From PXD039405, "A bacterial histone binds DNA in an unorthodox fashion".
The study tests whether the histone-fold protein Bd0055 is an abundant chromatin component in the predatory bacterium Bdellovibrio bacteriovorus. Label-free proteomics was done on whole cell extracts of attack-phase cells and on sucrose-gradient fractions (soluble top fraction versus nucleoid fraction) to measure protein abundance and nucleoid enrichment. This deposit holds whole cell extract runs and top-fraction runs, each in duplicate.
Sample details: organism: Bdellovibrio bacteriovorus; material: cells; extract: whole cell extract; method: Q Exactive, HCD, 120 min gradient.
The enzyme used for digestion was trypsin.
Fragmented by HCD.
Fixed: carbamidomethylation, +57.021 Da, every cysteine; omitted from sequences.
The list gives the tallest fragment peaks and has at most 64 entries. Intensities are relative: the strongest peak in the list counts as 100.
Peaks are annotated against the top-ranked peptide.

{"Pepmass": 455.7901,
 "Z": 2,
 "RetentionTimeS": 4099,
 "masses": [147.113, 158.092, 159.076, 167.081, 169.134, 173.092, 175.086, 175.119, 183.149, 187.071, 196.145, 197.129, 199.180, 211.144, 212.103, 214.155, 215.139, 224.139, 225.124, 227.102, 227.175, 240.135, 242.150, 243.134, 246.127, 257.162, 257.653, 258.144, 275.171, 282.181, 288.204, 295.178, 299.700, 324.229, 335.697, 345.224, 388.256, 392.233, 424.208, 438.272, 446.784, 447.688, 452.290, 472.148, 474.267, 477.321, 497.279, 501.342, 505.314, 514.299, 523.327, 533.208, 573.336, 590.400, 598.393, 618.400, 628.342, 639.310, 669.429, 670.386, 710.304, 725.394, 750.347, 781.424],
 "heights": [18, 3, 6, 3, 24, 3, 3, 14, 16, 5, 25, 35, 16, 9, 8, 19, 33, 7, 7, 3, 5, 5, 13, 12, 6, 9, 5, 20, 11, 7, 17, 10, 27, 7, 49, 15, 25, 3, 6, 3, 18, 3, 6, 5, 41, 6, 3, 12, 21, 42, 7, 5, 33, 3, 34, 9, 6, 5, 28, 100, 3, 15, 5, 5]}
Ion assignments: y1 (147.113), y2 (275.171), y3 (388.256), y4 (501.342), y5 (598.393), y5^2+ (299.700), y6 (669.429), b2 (242.150), b5 (523.327), y2-H2O (257.162), y2-NH3 (258.144), b2-H2O (224.139), b2-NH3 (225.124), b3-H2O (295.178), b4-H2O (392.233), b5-H2O (505.314), b6-H2O (618.400), a2 (214.155), precursor-H2O^2+ (446.784), int IAP (282.181), int PIL (324.229), int PILQ (452.290)
Candidates, best first:
1. QIAPILQK - 99%
Modifications: none; Calculated mass: 909.5648 Da; Matched intensity: 34%; Bonds covered: 6 of 7; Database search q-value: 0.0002
Probable co-eluting peptide: LEPVEGLR (2+), giving y1 (175.119), b2 (243.134), y2 (288.204), y3 (345.224), y4 (474.267), y5 (573.336), y6 (670.386)